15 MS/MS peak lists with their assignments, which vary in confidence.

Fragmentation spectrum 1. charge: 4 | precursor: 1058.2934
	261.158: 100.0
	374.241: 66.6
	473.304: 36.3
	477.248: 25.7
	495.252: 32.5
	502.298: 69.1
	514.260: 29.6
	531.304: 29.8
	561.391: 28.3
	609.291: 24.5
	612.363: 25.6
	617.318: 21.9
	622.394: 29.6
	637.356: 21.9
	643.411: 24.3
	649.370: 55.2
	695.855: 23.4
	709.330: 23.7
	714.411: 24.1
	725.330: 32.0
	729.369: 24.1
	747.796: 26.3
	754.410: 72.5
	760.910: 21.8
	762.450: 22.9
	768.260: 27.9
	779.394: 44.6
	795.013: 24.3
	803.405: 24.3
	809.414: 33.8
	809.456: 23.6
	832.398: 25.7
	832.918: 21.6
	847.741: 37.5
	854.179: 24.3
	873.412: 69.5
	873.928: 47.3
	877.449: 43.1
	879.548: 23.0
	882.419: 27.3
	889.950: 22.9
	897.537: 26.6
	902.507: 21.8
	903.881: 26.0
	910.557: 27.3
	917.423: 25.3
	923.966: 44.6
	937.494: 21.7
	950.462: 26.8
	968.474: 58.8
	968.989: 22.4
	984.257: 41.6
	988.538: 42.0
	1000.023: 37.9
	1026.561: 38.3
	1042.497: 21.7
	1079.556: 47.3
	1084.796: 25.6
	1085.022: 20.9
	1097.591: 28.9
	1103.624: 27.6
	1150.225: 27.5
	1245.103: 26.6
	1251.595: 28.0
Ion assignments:
502.298  y4+
649.370  y5+
762.450  y6+
1026.561  y8+
1097.591  y9+
261.158  b2+
374.241  b3+
473.304  b4+
877.449  b8-H2O+
1251.595  b12-H2O+
Sequence: IFLVGDYSSSAEFFVTVAVFAFLYSMGALATYIFLQNK
Confidence in the match: about even, 60%
Neutral mass: 4229.144 Da

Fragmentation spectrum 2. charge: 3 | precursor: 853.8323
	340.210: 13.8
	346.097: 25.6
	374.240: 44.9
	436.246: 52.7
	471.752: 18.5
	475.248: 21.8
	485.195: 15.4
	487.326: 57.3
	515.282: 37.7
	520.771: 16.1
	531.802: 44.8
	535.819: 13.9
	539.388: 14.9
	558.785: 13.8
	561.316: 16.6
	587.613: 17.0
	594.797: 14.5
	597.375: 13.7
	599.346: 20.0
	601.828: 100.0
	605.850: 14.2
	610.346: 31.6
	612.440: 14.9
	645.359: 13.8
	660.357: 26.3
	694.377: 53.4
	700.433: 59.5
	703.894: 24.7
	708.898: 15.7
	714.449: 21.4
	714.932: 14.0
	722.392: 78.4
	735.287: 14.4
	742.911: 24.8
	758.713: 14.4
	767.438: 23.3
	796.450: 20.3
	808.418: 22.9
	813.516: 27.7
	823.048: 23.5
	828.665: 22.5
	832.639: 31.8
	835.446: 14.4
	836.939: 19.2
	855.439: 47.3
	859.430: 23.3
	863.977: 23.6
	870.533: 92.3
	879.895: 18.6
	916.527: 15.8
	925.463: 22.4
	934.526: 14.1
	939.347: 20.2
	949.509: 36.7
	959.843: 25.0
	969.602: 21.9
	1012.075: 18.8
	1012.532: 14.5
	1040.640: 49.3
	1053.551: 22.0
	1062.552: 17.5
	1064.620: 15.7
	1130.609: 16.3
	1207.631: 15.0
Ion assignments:
374.240  y3+
487.326  y4+
700.433  y6+
813.516  y7+
870.533  y8+
969.602  y9+
1040.640  y10+
722.392  b6+
949.509  b9+
Sequence: FIQGYLGAVISAVSIAVGLNVLVQK
Confidence in the match: highly likely, 90%
Theoretical neutral mass: 2558.4836 Da
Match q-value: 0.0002
Neutral mass: 2558.475 Da
Stretches of unproven order: F1-L6, G7-V9, I10-I15, N20-V21, V23-K25

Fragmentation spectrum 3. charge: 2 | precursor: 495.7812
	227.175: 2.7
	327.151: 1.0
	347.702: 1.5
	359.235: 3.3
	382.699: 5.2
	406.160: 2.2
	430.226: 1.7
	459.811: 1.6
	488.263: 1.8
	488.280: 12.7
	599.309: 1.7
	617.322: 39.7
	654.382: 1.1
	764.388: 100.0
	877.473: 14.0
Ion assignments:
359.235  y3+
488.280  y4+
617.322  y5+
764.388  y6+
382.699  y6++
877.473  y7+
227.175  b2+
599.309  y5-H2O+
406.160  internal-FEE
Sequence: LLFEELAR
Confidence in the match: highly likely, 90%
Theoretical neutral mass: 989.5546 Da
Neutral mass: 989.548 Da
Stretches of unproven order: L6-R8

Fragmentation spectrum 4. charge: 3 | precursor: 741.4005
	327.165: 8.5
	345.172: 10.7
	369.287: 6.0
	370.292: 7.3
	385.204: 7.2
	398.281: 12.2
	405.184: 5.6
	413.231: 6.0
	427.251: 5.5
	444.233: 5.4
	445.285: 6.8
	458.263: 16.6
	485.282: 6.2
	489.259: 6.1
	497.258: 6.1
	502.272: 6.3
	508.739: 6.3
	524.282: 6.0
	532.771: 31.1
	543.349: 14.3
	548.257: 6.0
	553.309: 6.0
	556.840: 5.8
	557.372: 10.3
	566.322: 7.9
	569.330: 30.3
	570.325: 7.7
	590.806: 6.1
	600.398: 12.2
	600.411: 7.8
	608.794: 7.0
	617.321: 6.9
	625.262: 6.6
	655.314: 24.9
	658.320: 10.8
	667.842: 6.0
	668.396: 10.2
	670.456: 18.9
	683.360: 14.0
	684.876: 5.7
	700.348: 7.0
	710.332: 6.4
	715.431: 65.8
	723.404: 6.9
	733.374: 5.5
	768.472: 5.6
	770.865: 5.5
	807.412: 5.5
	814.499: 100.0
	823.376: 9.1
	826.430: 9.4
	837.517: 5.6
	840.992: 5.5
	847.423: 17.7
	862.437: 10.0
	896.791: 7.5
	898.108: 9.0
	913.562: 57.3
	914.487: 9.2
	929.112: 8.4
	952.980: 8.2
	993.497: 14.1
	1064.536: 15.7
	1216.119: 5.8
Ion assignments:
600.411  y6+
715.431  y7+
814.499  y8+
913.562  y9+
683.360  b7+
847.423  y16-H2O++
385.204  internal-VVDA
Sequence: IIGINGDFFANM(ox)VVDAVLAVK
Confidence in the match: highly likely, 90%
Theoretical neutral mass: 2221.1817 Da
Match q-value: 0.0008
Neutral mass: 2221.180 Da
Stretches of unproven order: I1-D7, F8-M12, A16-K21

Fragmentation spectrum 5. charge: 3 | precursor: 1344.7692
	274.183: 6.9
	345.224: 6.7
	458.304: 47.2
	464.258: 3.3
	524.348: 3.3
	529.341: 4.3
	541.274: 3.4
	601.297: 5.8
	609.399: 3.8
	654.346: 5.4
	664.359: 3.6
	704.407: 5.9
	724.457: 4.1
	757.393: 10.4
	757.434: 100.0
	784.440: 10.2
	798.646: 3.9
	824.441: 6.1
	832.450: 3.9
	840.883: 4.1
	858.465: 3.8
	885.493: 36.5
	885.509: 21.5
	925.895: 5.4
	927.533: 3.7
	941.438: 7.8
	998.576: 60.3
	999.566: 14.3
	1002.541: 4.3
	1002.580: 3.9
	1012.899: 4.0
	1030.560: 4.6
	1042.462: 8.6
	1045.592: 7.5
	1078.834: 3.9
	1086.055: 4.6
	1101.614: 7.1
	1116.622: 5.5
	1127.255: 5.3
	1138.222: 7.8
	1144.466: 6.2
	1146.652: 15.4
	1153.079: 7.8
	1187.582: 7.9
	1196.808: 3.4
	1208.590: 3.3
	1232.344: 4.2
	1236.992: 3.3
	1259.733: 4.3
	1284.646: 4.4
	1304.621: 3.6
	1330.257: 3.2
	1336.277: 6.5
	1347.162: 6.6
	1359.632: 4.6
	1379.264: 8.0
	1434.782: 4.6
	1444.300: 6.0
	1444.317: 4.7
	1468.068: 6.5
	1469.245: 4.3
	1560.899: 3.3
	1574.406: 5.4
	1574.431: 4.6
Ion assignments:
274.183  y2+
345.224  y3+
458.304  y4+
529.341  y5+
757.434  y7+
885.493  y8+
998.576  y9+
832.450  b16++
1444.300  b27++
1379.264  b26-NH3++
Sequence: NSLAHFSPQGTPISLIPMLIIIETISLFIQPMALAVR
Confidence in the match: highly likely, 90%
Theoretical neutral mass: 4031.2356 Da
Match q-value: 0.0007
Neutral mass: 4031.286 Da
Stretches of unproven order: N1-I16, P17-L27, P31-M32, V36-R37

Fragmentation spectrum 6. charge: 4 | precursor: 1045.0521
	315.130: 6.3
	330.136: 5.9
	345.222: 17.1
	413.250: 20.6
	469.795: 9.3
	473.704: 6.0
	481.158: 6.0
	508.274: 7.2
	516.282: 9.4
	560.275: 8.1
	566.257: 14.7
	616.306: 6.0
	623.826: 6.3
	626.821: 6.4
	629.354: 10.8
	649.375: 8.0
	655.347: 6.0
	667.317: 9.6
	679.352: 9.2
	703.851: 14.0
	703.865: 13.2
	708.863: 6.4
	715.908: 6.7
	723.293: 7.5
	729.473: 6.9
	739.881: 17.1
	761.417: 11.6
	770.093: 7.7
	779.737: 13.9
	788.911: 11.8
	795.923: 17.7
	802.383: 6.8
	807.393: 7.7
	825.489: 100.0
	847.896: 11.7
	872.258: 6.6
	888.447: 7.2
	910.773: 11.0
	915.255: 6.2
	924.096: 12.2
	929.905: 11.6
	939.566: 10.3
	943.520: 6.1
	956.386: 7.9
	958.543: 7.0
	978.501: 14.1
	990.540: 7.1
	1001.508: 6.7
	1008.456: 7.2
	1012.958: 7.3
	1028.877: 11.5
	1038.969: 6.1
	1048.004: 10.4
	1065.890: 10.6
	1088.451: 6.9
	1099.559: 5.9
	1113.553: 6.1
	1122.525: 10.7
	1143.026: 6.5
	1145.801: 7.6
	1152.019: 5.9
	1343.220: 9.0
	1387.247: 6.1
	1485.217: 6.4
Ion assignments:
345.222  y3+
825.489  y8+
413.250  y8++
469.795  y9++
516.282  b5+
679.352  b6+
315.130  internal-AEN
Sequence: LISMAYGQIGMIQALGGFFSYFVILAENGFLPGNLVGIR
Confidence in the match: about even, 60%
Neutral mass: 4176.179 Da

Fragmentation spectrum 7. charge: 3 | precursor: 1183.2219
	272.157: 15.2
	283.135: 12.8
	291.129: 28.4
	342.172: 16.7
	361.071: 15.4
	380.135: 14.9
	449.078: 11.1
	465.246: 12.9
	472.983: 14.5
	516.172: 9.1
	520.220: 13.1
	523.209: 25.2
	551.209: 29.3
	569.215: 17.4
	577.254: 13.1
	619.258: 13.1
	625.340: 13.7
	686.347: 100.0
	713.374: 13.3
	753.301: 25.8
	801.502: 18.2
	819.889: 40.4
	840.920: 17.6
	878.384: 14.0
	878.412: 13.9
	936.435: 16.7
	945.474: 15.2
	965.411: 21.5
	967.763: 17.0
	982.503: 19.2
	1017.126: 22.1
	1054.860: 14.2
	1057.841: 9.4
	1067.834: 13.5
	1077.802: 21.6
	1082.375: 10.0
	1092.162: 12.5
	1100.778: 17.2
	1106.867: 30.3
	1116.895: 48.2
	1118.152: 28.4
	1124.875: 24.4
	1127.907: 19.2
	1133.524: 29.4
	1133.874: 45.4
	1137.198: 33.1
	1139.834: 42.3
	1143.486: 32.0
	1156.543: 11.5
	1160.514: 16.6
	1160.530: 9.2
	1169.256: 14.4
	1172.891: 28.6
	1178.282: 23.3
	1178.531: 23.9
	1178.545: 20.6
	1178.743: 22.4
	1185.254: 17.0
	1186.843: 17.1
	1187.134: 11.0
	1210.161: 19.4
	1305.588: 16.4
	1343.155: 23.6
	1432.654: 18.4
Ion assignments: none
Sequence: unassigned
Neutral mass: 3546.644 Da

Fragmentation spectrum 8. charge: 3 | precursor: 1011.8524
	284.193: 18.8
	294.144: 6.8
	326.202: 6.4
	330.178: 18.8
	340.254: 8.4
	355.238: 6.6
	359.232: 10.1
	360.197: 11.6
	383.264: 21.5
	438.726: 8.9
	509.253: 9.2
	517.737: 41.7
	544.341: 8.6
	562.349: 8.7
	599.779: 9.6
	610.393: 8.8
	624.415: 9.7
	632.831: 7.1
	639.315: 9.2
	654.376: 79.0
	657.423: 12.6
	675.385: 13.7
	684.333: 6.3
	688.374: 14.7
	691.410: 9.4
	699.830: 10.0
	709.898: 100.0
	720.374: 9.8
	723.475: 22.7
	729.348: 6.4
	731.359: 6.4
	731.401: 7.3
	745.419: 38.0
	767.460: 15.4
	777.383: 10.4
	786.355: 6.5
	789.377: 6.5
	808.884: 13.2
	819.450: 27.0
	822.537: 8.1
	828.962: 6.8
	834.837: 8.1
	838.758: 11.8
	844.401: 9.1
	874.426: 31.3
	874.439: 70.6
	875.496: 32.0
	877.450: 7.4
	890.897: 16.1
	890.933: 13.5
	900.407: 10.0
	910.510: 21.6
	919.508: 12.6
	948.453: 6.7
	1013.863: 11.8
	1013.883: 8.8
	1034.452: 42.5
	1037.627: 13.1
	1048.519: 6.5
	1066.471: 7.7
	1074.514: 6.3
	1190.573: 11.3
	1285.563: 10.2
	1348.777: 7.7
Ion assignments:
359.232  y3+
720.374  y6+
777.383  y7+
874.439  y8+
1034.452  y9+
517.737  y9++
340.254  b3+
544.341  b5+
657.423  b6+
Sequence: ILIFGLFEETALAAFLSYC(cam)PGM(ox)DVALR
Confidence in the match: highly likely, 90%
Theoretical neutral mass: 3032.5391 Da
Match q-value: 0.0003
Neutral mass: 3032.535 Da
Stretches of unproven order: F4-G5, F7-Y18, M22-V24, A25-R27

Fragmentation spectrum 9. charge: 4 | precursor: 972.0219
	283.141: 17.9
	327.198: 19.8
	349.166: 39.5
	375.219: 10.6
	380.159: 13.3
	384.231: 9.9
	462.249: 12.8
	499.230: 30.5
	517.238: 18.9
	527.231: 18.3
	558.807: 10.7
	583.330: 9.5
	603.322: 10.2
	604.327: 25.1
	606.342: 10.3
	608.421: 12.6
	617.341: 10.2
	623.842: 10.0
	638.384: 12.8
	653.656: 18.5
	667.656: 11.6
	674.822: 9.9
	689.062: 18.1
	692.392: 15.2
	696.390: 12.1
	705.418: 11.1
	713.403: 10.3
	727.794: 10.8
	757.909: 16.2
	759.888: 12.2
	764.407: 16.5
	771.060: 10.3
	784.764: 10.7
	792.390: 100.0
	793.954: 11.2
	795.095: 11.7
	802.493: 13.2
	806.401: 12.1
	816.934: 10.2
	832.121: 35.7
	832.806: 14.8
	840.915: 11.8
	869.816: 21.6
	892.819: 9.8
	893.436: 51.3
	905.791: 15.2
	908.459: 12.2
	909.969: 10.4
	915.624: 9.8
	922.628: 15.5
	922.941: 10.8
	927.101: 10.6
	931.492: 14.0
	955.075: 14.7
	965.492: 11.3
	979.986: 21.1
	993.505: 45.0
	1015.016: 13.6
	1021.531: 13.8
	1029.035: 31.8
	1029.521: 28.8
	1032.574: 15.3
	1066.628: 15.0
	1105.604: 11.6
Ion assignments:
349.166  y3+
462.249  y4+
604.327  y6+
792.390  y8+
893.436  y9+
1105.604  y11+
922.941  b15++
1029.035  b17++
380.159  b3-H2O+
527.231  b4-H2O+
283.141  a2+
Sequence: YFSFPGELLMRMLQMLVLPLIISSLVTGMAALDSK
Confidence in the match: about even, 60%
Neutral mass: 3884.058 Da

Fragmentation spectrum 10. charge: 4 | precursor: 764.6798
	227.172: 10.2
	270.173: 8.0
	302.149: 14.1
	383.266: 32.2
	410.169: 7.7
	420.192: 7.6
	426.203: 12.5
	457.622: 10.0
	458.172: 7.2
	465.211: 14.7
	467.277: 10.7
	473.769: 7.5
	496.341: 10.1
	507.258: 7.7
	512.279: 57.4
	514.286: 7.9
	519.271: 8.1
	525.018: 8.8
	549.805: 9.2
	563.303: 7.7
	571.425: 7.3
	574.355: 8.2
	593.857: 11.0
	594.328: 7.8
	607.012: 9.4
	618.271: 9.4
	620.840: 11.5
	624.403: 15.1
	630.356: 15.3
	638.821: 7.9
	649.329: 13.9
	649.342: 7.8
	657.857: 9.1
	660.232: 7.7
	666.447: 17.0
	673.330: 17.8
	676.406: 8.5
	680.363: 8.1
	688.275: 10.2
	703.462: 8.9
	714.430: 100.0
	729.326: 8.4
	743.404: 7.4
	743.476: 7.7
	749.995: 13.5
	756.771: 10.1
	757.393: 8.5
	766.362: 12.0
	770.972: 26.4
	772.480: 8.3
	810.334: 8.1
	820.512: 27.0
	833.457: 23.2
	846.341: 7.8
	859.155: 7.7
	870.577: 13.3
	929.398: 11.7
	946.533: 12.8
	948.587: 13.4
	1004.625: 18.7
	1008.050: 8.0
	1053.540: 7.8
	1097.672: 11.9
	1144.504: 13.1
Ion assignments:
512.279  y5+
649.342  y6+
833.457  y8+
946.533  y9+
473.769  y9++
457.622  y13+++
714.430  y14++
770.972  y15++
820.512  y16++
1004.625  y20++
302.149  b3+
465.211  b4+
846.341  b7+
458.172  internal-YYM
Sequence: AMVYYMSTTIIAAVLGVILVLAIHPGNPK
Confidence in the match: highly likely, 90%
Theoretical neutral mass: 3054.7014 Da
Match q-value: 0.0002
Neutral mass: 3054.690 Da
Stretches of unproven order: A1-V3, Y5-S7, I10-A13, V17-V20, A22-I23, P25-K29

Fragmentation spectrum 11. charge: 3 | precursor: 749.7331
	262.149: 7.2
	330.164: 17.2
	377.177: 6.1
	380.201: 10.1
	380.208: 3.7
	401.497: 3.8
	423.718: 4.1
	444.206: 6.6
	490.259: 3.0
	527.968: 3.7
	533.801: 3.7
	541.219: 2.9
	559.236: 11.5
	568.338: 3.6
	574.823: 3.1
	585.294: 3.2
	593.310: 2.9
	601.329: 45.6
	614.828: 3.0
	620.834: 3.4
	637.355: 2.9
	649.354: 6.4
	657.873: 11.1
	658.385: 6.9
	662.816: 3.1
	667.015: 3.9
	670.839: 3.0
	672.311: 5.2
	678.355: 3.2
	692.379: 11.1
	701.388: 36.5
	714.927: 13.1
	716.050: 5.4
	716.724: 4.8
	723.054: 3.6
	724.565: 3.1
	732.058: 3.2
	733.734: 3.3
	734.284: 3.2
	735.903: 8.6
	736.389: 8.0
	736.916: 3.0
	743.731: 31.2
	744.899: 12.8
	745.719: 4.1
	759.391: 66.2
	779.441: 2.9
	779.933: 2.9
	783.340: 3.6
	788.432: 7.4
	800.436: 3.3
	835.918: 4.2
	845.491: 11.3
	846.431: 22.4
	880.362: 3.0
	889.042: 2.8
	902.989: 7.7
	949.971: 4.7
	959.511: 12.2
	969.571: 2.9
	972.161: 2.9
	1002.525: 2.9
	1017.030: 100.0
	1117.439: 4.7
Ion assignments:
330.164  y3+
744.899  y13++
678.355  y17+++
380.208  b6++
902.989  b15++
959.511  b16++
1017.030  b17++
736.389  y13-NH3++
743.731  p-H2O+++
Sequence: LTQRM(ox)LLSQTKC(cam)QLSIDPV
Confidence in the match: about even, 60%
Neutral mass: 2246.177 Da

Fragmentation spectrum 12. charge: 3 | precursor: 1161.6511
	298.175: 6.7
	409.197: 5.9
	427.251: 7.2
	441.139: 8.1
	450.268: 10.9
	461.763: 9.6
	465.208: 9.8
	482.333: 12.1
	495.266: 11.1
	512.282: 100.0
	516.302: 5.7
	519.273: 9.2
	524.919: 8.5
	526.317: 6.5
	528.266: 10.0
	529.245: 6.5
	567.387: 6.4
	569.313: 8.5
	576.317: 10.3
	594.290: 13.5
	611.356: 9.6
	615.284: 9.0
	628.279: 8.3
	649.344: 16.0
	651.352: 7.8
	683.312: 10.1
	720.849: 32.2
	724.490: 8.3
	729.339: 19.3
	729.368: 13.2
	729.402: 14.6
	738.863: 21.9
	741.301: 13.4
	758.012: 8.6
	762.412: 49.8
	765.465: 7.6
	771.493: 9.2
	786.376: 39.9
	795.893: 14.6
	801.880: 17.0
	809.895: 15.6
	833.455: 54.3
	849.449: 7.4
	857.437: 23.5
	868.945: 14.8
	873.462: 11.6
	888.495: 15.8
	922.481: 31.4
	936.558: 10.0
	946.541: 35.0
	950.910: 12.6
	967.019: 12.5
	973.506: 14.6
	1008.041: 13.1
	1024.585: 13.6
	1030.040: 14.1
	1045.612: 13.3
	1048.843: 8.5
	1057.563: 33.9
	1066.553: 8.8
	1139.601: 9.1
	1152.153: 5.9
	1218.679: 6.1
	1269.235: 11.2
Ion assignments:
512.282  y5+
649.344  y6+
762.412  y7+
833.455  y8+
946.541  y9+
1045.612  y10+
729.402  b7+
528.266  b9++
922.481  b17++
1269.235  b24++
495.266  y5-NH3+
519.273  b9-H2O++
729.339  b13-H2O++
786.376  b14-NH3++
Sequence: LGTRAMVYYMSTTIIAAVLGVILVLAIHPGNPK
Confidence in the match: highly likely, 90%
Theoretical neutral mass: 3481.9557 Da
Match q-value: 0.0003
Neutral mass: 3481.931 Da
Stretches of unproven order: L1-V7, M10-A17, V18-L23, P29-K33

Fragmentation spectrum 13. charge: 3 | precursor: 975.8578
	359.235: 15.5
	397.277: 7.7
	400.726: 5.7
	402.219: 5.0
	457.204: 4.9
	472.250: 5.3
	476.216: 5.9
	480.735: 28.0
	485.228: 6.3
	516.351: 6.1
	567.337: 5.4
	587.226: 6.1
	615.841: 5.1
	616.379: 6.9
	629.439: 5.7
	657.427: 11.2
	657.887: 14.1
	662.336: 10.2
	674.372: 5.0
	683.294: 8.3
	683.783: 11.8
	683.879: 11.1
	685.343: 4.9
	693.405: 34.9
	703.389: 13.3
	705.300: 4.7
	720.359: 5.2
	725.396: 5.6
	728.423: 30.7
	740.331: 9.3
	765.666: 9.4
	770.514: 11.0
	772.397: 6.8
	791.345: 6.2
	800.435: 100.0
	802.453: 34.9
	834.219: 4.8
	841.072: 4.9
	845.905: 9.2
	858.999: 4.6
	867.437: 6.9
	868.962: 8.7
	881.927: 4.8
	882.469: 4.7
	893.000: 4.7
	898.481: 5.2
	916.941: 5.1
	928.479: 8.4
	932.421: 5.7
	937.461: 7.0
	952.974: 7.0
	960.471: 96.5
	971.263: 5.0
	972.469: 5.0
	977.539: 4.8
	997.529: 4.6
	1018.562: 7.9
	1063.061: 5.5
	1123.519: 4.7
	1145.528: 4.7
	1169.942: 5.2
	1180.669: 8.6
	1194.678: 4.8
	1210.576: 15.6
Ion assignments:
359.235  y3+
703.389  y7+
800.435  y8+
400.726  y8++
960.471  y9+
480.735  y9++
1123.519  y10+
1210.576  y11+
662.336  y12++
657.427  b6+
770.514  b7+
629.439  a6+
Sequence: ILIFGLLEETALAAFLSYC(cam)PGMGVALR
Confidence in the match: highly likely, 90%
Theoretical neutral mass: 2924.5544 Da
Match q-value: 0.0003
Neutral mass: 2924.552 Da
Stretches of unproven order: I1-L6, E8-F15, G21-V24, A25-R27

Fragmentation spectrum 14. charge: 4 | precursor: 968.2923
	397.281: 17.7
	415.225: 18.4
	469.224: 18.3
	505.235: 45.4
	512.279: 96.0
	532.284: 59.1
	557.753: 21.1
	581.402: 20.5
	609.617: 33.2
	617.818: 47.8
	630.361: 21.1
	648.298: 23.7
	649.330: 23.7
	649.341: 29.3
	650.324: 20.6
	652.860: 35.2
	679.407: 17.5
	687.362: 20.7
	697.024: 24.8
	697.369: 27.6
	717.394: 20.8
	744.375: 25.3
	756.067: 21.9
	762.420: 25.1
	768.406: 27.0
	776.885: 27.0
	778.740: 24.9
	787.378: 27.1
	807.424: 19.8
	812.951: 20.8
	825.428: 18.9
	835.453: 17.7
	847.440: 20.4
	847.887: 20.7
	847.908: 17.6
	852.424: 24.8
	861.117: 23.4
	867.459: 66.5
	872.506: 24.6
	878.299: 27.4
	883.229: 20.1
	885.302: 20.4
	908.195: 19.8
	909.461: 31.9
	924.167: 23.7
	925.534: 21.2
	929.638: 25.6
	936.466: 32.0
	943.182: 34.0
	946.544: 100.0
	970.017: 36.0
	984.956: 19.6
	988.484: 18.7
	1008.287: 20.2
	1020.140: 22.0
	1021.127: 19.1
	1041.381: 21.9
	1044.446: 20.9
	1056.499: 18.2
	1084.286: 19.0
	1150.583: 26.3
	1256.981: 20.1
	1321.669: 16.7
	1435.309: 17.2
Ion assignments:
415.225  y4+
512.279  y5+
649.341  y6+
762.420  y7+
946.544  y9+
1435.309  y27++
787.378  b14++
988.484  b18++
697.024  b19+++
744.375  b21+++
397.281  internal-LVLA
Sequence: ASGRLGTRAMVYYM(ox)STTIIAAVLGVILVLAIHPGNPK
Confidence in the match: about even, 60%
Lower-ranked matches: ASGRLGTRAM(ox)VYYMSTTIIAAVLGVILVLAIHPGNPK [less likely, 30%]
Neutral mass: 3869.140 Da

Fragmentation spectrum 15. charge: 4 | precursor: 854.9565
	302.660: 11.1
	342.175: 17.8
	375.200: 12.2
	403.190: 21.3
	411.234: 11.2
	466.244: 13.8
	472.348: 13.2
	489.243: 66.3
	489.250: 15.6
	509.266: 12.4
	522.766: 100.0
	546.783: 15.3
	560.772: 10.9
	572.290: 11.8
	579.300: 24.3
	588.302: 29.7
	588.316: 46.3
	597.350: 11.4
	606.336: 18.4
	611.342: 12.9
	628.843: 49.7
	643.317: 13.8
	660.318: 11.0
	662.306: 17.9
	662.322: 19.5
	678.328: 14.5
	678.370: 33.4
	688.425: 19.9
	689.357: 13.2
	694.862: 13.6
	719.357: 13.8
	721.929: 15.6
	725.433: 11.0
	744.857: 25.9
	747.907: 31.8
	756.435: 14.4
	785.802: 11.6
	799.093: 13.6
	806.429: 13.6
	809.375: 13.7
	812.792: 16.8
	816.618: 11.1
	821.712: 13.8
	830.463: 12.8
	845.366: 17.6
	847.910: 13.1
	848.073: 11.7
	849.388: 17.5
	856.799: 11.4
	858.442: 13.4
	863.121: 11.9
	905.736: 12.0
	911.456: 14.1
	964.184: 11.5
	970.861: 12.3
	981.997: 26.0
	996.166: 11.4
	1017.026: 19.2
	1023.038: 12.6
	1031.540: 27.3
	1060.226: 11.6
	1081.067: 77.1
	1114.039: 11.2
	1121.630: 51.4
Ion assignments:
662.306  y6+
809.375  y7+
744.857  y13++
572.290  y15+++
981.997  y17++
1031.540  y18++
1081.067  y19++
606.336  b6+
522.766  b9++
579.300  b10++
628.843  b11++
678.370  b12++
662.322  y12-H2O++
1023.038  y18-NH3++
588.316  b6-H2O+
Sequence: NILGHAFYQLVVVFTLLFAGEKFFDIDSGR
Confidence in the match: highly likely, 90%
Theoretical neutral mass: 3415.7969 Da
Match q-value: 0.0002
Neutral mass: 3415.797 Da
Stretches of unproven order: N1-A6, F7-Q9, F14-T15, F18-F23, D25-R30

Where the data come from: The sample comes from Rattus norvegicus. Sample details: strain: Sprague-Dawley; material: dorsal hippocampus CA1; extract: K27 polyubiquitin immunoprecipitation; sex: female. enzyme=trypsin. Which instrument? Bruker Daltonics timsTOF series.